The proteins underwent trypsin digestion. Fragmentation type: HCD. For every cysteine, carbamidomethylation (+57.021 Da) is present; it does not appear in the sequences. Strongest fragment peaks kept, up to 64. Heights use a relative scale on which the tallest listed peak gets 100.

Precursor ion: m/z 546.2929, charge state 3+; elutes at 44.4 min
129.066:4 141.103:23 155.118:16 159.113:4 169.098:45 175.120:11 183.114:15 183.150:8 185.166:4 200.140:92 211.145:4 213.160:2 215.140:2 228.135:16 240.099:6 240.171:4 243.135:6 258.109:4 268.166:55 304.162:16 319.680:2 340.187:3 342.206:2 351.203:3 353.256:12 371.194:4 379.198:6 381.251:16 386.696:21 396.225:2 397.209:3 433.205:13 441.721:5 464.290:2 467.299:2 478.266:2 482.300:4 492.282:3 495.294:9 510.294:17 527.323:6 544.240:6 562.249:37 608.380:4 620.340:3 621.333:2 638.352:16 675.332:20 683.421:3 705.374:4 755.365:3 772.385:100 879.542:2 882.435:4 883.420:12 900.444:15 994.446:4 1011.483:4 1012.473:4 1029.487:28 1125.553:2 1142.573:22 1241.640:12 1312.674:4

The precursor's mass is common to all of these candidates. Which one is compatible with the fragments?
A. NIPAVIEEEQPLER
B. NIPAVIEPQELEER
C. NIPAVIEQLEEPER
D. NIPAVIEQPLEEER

D fits best. Match counts for b and y ions: 13 for A, 15 for B, 15 for C and 17 for D.

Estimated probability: 0.99
Ions assigned: 175.120: y1; 304.162: y2; 433.205: y3; 562.249: y4; 675.332: y5; 772.385: y6; 386.696: y6^2; 900.444: y7; 1029.487: y8; 1142.573: y9; 1241.640: y10; 1312.674: y11; 705.374: y12^2; 228.135: b2; 396.225: b4; 495.294: b5; 608.380: b6; 544.240: y4-H2O; 755.365: y6-NH3; 882.435: y7-H2O; 883.420: y7-NH3; 441.721: y7-H2O^2; 1011.483: y8-H2O; 1125.553: y9-NH3; 379.198: b4-NH3; 478.266: b5-NH3; 200.140: a2; 467.299: a5; 141.103: int(PA-CO); 169.098: int(PA); 183.150: int(IP-CO); 185.166: int(VI-CO); 211.145: int(IP); 213.160: int(VI); 215.140: int(IE-CO); 240.099: int(EQ-H2O); 243.135: int(IE); 258.109: int(EQ); 268.166: int(PAV); 340.187: int(PLE); 342.206: int(VIE); 371.194: int(IEQ); 381.251: int(IPAV); 510.294: int(PAVIE); 638.352: int(PAVIEQ)